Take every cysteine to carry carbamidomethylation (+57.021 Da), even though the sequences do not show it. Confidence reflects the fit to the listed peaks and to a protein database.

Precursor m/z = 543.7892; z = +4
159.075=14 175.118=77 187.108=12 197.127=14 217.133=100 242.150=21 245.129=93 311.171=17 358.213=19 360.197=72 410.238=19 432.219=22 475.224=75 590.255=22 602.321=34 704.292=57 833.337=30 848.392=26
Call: QLVSVAASLIPFLENDDANR [0.90]
Mods: none | Monoisotopic mass: 2171.1222 Da | Intensity explained: 84% | Backbone bonds with an ion: 7 of 19 | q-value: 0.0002 | Protein: DNA-directed RNA polymerase subunit beta (rpoB, Q5LMQ5) | Protein's organism: Ruegeria pomeroyi | Residues the ladder does not order: Q1-L2, V3-L13, A18-N19
Interpreted peaks:
217.133 → internal PF-CO
245.129 → internal PF
175.118 → y1
475.224 → y4
360.197 → y3
704.292 → y6
833.337 → y7
590.255 → y5
242.150 → b2
358.213 → internal IPF
410.238 → b4-H2O
159.075 → internal AS
187.108 → internal VS

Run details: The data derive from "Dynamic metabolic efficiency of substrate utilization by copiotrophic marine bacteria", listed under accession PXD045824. The study's record names Alteromonas macleodii and Ruegeria pomeroyi DSS-3. Experimental condition: strain: DSS-3; material: cells; medium: acetate. Peptides were generated by digestion with trypsin. MS used: Orbitrap Fusion.